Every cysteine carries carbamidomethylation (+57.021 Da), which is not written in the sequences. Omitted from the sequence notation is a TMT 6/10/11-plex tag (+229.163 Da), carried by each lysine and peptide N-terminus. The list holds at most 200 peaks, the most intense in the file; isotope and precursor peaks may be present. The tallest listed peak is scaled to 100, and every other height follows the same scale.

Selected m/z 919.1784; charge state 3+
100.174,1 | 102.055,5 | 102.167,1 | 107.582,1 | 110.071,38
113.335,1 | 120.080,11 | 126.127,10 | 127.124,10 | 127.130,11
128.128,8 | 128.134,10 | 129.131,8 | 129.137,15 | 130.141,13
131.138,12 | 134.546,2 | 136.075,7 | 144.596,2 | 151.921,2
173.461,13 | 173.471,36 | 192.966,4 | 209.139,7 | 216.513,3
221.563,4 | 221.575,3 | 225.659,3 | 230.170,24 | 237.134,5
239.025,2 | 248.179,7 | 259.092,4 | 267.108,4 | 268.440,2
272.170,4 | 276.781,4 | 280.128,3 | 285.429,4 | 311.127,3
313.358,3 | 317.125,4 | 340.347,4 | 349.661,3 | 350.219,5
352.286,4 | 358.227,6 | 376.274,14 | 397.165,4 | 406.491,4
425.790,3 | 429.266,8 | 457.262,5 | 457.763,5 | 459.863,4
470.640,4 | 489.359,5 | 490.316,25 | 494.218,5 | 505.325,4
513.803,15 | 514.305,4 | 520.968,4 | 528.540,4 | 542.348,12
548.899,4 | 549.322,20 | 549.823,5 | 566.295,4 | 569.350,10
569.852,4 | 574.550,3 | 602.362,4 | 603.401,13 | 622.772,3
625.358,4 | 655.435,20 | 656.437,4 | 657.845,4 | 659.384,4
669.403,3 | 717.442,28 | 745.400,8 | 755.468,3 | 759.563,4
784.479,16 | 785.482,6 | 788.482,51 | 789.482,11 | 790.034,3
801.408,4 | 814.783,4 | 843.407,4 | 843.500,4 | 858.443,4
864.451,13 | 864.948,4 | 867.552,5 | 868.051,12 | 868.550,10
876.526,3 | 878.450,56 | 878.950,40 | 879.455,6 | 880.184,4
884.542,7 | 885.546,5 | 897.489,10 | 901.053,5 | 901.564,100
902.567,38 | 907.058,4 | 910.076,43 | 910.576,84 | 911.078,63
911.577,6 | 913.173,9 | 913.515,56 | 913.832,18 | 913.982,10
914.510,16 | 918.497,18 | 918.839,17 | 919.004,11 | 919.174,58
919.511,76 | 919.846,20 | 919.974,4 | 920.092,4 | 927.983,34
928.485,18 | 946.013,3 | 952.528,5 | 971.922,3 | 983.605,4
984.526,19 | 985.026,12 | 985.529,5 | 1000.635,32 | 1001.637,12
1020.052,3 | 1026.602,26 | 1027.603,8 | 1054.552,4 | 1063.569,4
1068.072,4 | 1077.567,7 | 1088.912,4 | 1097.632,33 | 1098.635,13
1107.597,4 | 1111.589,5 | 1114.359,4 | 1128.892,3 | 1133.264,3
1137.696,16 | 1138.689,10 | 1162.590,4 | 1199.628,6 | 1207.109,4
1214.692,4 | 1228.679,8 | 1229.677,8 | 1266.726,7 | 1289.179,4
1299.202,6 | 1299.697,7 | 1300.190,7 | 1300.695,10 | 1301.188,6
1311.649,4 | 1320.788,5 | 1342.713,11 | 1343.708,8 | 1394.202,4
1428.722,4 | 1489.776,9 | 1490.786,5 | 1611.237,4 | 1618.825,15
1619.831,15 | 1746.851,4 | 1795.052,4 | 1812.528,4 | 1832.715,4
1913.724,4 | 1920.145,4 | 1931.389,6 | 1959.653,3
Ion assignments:
| m/z | ion |
|---|---|
| 102.06 | immonium E |
| 110.07 | immonium H |
| 120.08 | immonium F |
| 126.13 | reporter ion |
| 127.12 | reporter ion |
| 127.13 | reporter ion |
| 128.13 | reporter ion |
| 128.13 | reporter ion |
| 129.13 | reporter ion |
| 129.14 | reporter ion |
| 130.14 | reporter ion |
| 131.14 | reporter ion |
| 209.14 | internal HV-CO |
| 230.17 | tag ion |
| 237.13 | internal HV |
| 259.09 | internal EE |
| 267.11 | internal EH |
| 317.13 | internal AMN |
| 350.22 | internal HVL |
| 358.23 | b1 |
| 376.27 | y1 |
| 429.27 | b2 |
| 490.32 | y2 |
| 542.35 | b3 |
| 569.35 | y8 2+ |
| 569.85 | y8 2+ isotope |
| 603.40 | y3 |
| 625.36 | y9-NH3 2+ |
| 655.44 | b4 |
| 656.44 | b4 isotope |
| 717.44 | y4 |
| 784.48 | b5 |
| 785.48 | b5 isotope |
| 788.48 | y5 |
| 789.48 | y5 isotope |
| 878.45 | b13 2+ |
| 878.95 | b13 2+ isotope |
| 879.46 | b13 2+ 2nd isotope |
| 884.54 | y6-NH3 |
| 885.55 | y6-NH3 isotope |
| 901.56 | y6 |
| 902.57 | y6 isotope |
| 913.17 | p-H2O 3+ |
| 913.52 | b6 |
| 914.51 | b6 isotope |
| 919.17 | p 3+ |
| 919.51 | p 3+ isotope |
| 919.85 | p 3+ 2nd isotope |
| 927.98 | b14 2+ |
| 928.49 | b14 2+ isotope |
| 983.61 | y7-NH3 |
| 984.53 | b15 2+ |
| 985.03 | b15 2+ isotope |
| 985.53 | b15 2+ 2nd isotope |
| 1000.64 | y7 |
| 1001.64 | y7 isotope |
| 1020.05 | b16 2+ |
| 1026.60 | b7 |
| 1027.60 | b7 isotope |
| 1068.07 | b17-H2O 2+ |
| 1097.63 | b8 |
| 1098.64 | b8 isotope |
| 1107.60 | y17 2+ |
| 1137.70 | y8 |
| 1138.69 | y8 isotope |
| 1228.68 | b9 |
| 1229.68 | b9 isotope |
| 1266.73 | y9 |
| 1342.71 | b10 |
| 1343.71 | b10 isotope |
| 1489.78 | b11 |
| 1490.79 | b11 isotope |
| 1618.83 | b12 |
| 1619.83 | b12 isotope |
Top hit: QALIEEIAMNFEHVLANINK
Reliability: 0.99
Mods: only the fixed ones; Calculated monoisotopic mass: 2754.5144 Da; Backbone bonds with an ion: 19 of 19; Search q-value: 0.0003; Source protein: DASH complex subunit DAD1 (DAD1, G0RYE9); Position in protein: 25-44

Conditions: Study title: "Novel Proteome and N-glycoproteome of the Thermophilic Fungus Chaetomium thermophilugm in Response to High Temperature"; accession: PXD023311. The specimen is from Thermochaetoides thermophila. The sample: strain: CGMCC 3.17990; material: mycelium; medium: CCM medium; time: 3 days growth; temperature: 30, 50 and 55 °C mixed in one TMT set; fraction: 4. The sample was digested using trypsin. The measurements used Q Exactive Plus as the mass spectrometer and HCD for fragmentation.